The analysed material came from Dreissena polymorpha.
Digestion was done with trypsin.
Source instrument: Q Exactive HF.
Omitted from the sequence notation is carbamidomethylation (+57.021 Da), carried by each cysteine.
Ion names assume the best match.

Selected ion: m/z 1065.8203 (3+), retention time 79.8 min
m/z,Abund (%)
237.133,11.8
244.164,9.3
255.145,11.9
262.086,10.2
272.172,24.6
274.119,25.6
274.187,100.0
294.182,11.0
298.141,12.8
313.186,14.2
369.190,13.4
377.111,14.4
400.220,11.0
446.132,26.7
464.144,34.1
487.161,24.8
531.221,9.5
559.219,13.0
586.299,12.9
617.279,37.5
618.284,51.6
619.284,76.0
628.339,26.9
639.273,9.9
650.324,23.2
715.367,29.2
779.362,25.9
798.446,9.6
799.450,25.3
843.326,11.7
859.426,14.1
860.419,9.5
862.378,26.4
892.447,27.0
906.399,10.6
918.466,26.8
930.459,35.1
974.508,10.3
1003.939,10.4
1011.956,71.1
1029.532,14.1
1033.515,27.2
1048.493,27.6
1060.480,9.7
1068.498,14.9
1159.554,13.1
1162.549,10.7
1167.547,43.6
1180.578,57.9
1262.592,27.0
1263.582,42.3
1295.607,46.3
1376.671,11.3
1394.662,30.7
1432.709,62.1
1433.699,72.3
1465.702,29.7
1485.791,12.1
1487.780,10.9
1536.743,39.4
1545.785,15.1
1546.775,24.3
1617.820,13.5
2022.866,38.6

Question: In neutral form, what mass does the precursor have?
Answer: It comes to 3194.439 Da, via (m/z − 1.00728) × 3.

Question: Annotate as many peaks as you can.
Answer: 274.187 -> y(2) +VR; 650.324 -> y(5) +NFD; 779.362 -> y(6) +E; 892.447 -> y(7) +I; 1180.578 -> y(9) +CK; 1295.607 -> y(10) +D; 1394.662 -> y(11) +V; 1465.702 -> y(12) +A; 1536.743 -> y(13) +A; 906.399 -> y(15)(2+) +CD; 2022.866 -> y(17) +PN; 1011.956 -> y(17)(2+); 1068.498 -> y(18)(2+) +L; 1167.547 -> y(20)(2+) +PT; 262.086 -> b(2) +CT; 377.111 -> b(3) +D; 464.144 -> b(4) +S; 862.378 -> b(7) +LWV; 1060.480 -> b(9) +PT; 1162.549 -> y(9)-H2O; 1376.671 -> y(11)-H2O; 446.132 -> b(4)-H2O; 559.219 -> b(5)-H2O; 487.161 -> internal-PNCD

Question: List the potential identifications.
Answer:
1. CTDSLWVPTLPNCDAAVDCKIENFDVR (very strong, 99%)

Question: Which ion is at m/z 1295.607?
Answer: m/z 1295.607, ion y(10), the last 10 residues (DCKIENFDVR), charge 1+.